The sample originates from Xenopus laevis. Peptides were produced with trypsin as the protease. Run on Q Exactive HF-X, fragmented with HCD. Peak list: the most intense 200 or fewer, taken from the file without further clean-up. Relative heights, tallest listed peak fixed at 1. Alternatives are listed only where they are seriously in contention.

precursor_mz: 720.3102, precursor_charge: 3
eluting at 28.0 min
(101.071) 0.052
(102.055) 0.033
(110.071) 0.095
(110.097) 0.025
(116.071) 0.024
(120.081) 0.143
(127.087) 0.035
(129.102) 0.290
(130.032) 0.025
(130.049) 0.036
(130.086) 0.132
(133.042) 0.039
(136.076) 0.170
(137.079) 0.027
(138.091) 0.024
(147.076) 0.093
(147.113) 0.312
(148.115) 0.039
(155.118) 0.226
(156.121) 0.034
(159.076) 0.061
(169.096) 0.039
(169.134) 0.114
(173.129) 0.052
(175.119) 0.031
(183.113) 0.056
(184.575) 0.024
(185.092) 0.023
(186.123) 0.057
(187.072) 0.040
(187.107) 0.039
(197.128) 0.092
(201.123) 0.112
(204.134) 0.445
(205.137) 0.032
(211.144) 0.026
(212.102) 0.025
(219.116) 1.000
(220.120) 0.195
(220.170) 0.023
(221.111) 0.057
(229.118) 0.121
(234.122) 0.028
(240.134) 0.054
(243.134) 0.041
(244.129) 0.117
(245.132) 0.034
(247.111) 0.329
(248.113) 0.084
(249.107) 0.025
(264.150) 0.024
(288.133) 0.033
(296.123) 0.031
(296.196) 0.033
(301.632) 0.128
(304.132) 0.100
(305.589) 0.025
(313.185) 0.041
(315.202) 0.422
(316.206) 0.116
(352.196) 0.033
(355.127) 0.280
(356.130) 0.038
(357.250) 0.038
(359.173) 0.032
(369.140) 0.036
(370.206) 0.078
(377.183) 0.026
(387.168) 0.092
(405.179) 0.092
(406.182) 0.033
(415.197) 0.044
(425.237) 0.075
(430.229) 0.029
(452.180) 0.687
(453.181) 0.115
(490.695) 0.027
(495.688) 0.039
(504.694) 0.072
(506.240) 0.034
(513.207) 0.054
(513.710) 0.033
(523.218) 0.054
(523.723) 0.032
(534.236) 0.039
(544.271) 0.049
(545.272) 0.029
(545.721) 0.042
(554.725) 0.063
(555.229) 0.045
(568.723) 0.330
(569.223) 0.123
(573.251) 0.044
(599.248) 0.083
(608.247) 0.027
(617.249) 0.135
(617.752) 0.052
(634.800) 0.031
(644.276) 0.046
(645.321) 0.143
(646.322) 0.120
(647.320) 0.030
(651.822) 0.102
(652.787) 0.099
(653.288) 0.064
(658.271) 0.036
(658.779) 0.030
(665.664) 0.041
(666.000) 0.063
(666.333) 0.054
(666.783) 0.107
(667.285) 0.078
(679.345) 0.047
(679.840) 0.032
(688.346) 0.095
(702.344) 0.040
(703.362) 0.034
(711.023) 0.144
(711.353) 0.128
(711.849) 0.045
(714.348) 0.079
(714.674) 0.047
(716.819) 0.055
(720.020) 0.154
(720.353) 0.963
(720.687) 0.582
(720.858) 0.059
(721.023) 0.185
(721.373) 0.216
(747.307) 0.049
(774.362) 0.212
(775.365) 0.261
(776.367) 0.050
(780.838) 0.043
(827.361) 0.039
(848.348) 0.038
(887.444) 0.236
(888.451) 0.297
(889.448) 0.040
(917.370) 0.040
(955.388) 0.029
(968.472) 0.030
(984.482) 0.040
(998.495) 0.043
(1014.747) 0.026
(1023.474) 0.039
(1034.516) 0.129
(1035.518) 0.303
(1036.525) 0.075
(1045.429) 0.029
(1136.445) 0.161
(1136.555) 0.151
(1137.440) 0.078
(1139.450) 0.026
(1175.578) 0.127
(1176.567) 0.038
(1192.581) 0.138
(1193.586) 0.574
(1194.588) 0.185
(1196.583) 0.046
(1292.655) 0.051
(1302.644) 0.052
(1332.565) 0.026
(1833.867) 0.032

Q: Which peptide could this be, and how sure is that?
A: LDEDHHTC[Carbamidomethyl]QPVVEFPC[Trioxidation]GK (confidence 90%)

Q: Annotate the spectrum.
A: 101.07 imm(Q), 102.06 imm(E), 110.07 imm(H), 120.08 imm(F), 129.10 y1-H2O, 130.09 y1-NH3, 133.04 imm(C(cam)), 147.11 y1, 148.12 y1 13C, 186.12 y2-H2O, 187.11 y2-NH3, 201.12 a2, 204.13 y2, 205.14 y2 13C, 229.12 b2, 296.20 internal PVV, 355.13 y3, 356.13 y3 13C, 405.18 y7-H2O^2, 425.24 internal PVVE, 452.18 y4, 453.18 y4 13C, 495.69 b8-H2O^2, 504.69 b8^2, 568.72 b9^2, 569.22 b9^2 13C, 599.25 y5, 608.25 b10-H2O^2, 617.25 b10^2, 617.75 b10^2 13C, 644.28 y16^3, 658.27 b11-NH3^2, 658.78 b11-NH3^2 13C, 666.78 b11^2, 667.29 b11^2 13C, 747.31 b6, 780.84 b13^2, 827.36 y7, 848.35 b7, 1023.47 y9, 1136.45 b9, 1137.44 b9 13C, 1332.57 b11